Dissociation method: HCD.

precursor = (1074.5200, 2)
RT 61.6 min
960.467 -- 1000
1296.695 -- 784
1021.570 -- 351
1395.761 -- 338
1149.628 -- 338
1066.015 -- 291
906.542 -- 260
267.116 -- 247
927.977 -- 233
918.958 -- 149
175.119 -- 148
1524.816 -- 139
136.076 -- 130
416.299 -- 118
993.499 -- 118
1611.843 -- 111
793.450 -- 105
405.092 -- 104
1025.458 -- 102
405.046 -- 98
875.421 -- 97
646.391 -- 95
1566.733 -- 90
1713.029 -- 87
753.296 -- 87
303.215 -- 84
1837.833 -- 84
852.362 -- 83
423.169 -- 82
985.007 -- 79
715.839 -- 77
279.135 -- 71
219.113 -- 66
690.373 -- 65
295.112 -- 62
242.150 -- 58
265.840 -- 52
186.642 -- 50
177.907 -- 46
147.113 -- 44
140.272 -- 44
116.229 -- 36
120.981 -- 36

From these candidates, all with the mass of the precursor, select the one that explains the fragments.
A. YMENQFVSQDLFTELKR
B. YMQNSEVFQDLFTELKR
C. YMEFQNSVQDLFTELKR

B

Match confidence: 0.99
Peak identities: imm. Y at 136.076, y1+ at 175.119, a2+ at 267.116, b2+ at 295.112, y2+ at 303.215, y3+ at 416.299, b3+ at 423.169, y5+ at 646.391, b6+ at 753.296, y6+ at 793.450, b7+ at 852.362, y7+ at 906.542, y15-NH3++ at 918.958, y8+ at 1021.570, precursor-NH3++ at 1066.015, y9+ at 1149.628, y10+ at 1296.695, y11+ at 1395.761, y12+ at 1524.816, y13+ at 1611.843